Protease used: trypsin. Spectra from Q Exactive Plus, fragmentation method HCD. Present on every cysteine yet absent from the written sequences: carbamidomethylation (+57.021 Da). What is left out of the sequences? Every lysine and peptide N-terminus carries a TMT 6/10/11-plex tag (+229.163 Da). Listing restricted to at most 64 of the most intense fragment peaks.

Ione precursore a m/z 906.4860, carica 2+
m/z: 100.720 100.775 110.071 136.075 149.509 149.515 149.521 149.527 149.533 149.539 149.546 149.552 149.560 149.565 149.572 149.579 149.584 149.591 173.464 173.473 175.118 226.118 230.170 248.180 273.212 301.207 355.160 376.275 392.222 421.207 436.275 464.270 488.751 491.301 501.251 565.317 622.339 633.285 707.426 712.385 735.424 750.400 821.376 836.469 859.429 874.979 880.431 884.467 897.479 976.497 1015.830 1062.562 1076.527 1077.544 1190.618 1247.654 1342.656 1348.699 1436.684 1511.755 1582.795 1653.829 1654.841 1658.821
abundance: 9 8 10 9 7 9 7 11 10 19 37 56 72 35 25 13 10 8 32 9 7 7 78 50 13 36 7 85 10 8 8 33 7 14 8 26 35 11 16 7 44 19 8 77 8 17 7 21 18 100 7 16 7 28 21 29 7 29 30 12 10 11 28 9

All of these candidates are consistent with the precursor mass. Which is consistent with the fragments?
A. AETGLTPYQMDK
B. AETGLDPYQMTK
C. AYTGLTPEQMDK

Choice C (AYTGLTPEQMDK).

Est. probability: 99%
What each peak is:
m/z 376.275: y1
m/z 491.301: y2
m/z 750.400: y4
m/z 976.497: y6
m/z 488.751: y6(2+)
m/z 1077.544: y7
m/z 1247.654: y9
m/z 1348.699: y10
m/z 1511.755: y11
m/z 301.207: b1
m/z 464.270: b2
m/z 565.317: b3
m/z 622.339: b4
m/z 735.424: b5
m/z 836.469: b6
m/z 1062.562: b8
m/z 1190.618: b9
m/z 1436.684: b11
m/z 273.212: a1
m/z 436.275: a2
m/z 707.426: a5
m/z 897.479: precursor-H2O(2+)
m/z 355.160: PEQ internal
m/z 136.075: immonium Y
m/z 230.170: cleaved tag